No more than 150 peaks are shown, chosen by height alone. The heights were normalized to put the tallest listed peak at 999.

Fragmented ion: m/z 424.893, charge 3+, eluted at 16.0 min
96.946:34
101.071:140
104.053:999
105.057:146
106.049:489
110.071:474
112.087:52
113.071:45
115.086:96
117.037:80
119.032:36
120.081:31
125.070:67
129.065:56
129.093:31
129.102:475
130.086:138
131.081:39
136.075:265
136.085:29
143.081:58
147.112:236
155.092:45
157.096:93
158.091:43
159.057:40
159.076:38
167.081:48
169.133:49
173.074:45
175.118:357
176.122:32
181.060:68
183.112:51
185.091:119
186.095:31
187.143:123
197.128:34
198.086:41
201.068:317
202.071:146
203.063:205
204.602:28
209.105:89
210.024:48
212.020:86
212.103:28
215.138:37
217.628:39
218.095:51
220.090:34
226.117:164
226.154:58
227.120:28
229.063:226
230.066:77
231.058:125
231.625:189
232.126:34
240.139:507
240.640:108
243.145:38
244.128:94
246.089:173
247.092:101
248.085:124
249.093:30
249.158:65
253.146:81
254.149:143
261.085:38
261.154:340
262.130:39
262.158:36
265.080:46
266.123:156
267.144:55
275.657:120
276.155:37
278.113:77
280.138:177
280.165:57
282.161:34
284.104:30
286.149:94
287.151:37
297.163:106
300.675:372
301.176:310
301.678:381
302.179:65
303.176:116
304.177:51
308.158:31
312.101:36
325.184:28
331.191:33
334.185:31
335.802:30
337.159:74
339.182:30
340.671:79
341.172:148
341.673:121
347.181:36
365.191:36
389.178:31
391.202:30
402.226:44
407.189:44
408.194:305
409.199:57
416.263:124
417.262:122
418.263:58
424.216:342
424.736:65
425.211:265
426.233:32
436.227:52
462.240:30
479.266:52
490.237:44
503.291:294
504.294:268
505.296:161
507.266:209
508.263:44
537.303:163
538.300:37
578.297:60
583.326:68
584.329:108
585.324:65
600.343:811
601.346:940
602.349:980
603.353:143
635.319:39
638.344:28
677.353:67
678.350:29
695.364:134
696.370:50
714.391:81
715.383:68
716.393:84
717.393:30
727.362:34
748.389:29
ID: AAHQVAGTLYNK
Est. probability: 99%
Modifications: none; Theoretical neutral mass: 1271.6622 Da; Matched intensity: 22%; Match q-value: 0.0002; Source protein: D-3-phosphoglycerate dehydrogenase (serA, A0A0K2GHQ9); Position in protein: 426-437; Protein's organism: Nitrospira moscoviensis
Peak annotations: 129.102: y1-H2O, 110.071: H immonium, 261.154: y2, 408.194: b4, 136.075: Y immonium, 147.112: y1, 507.266: b5, 280.138: b3, 537.303: y4, 101.071: Q immonium, 130.086: y1-NH3, 695.364: y6, 115.086: a2, 244.128: y2-NH3, 337.159: int(AHQ), 125.070: b2-H2O, 677.353: y6-H2O, 578.297: b6, 143.081: b2, 409.199: b4 isotope, 479.266: a5, 436.227: int(AHQV), 696.370: y6 isotope, 407.189: y3-NH3, 490.237: b5-NH3, 131.081: y2²⁺, 262.130: b3-H2O, 635.319: b7, 243.145: y2-H2O, 365.191: int(HQV), 262.158: y2 isotope, 339.182: y6-H2O²⁺, 748.389: y7-H2O, 638.344: y5, 204.602: b4²⁺

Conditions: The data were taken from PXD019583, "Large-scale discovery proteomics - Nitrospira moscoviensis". The sample comes from Nitrospira moscoviensis. Recorded for this sample: run type: fraction series; strain: M-1; genome: NZ_CP011801.1; material: cells; medium: NOB mineral salts medium with nitrite; setting: membrane bioreactor, steady state; extract: soluble protein fraction, high pH reversed-phase fractionated; fraction: high pH fraction 3. Proteins were digested with trypsin. Acquired on Q Exactive.